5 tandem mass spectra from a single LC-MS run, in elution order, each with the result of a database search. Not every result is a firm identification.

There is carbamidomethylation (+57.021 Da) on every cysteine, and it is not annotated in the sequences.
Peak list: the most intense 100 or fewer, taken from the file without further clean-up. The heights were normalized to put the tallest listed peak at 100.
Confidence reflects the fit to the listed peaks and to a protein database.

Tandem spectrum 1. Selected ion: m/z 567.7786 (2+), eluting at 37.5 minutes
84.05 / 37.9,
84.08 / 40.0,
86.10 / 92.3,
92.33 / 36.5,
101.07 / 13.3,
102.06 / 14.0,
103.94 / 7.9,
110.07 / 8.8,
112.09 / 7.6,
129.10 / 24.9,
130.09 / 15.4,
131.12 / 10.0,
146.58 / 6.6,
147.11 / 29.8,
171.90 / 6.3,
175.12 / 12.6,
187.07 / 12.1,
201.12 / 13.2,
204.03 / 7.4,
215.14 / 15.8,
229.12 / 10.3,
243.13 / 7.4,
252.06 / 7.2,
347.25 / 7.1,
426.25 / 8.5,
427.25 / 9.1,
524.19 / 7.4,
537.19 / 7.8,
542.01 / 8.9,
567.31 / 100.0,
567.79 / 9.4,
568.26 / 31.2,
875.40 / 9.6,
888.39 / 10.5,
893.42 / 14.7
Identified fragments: none
Interpretation: unassigned
Measured neutral mass: 1133.543 Da

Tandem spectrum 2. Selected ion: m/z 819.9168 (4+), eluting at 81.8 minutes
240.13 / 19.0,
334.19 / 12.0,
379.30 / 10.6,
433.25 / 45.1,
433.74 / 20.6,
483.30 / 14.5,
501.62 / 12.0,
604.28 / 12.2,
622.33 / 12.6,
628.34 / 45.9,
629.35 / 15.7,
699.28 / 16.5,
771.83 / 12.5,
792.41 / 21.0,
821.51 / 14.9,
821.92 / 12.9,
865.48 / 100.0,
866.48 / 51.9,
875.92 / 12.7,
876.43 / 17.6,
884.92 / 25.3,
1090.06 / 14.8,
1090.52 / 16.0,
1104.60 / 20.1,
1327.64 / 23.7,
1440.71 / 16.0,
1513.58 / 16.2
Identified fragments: none
Interpretation: none found
Measured neutral mass: 3275.638 Da

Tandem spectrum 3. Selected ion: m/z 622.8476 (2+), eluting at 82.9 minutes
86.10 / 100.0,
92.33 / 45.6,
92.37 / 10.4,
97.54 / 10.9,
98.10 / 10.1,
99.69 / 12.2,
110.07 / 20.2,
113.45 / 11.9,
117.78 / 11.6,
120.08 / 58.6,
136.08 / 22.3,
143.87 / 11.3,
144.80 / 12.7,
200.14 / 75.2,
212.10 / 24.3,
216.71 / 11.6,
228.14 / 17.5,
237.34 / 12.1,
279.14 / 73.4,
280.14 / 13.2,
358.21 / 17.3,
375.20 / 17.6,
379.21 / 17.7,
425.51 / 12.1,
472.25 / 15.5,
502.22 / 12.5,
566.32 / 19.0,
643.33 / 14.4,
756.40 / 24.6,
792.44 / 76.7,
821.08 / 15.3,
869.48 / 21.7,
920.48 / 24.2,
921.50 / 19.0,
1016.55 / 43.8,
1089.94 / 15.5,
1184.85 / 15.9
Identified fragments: none
Interpretation: unassigned
Measured neutral mass: 1243.681 Da

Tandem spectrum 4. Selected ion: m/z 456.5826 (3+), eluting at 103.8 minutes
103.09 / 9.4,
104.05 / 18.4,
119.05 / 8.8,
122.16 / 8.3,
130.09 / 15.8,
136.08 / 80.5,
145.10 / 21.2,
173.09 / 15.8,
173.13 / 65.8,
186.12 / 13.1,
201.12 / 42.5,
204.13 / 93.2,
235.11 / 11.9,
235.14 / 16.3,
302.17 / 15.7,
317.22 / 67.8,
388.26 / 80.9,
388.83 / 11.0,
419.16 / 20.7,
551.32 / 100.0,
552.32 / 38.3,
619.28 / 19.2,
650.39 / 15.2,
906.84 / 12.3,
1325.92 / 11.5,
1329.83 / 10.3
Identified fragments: none
Interpretation: unknown
Measured neutral mass: 1366.726 Da

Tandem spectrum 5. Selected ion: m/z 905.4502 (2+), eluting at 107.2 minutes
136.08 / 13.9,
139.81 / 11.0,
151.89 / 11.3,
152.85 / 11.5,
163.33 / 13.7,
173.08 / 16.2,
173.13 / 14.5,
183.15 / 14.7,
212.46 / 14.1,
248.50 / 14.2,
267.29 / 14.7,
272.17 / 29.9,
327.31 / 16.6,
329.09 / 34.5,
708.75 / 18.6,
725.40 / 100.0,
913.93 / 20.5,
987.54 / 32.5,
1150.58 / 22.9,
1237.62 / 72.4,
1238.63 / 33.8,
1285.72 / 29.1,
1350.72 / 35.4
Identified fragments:
y2 272.17
y6 725.40
y8 987.54
y9 1150.58
y10 1237.62
y11 1350.72
b3-18 329.09
immonium Y 136.08
y10 iso1 1238.63
Interpretation: ECGLLSYYVPQVEPR (90%)
Precursor mass error: +5.0 ppm
Backbone bonds with an ion: 6 of 14
Measured neutral mass: 1808.886 Da

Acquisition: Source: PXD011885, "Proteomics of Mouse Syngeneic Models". Organism of origin: Mus musculus. Cleaved with trypsin. The instrument in this experiment was Q Exactive; ions were fragmented by HCD.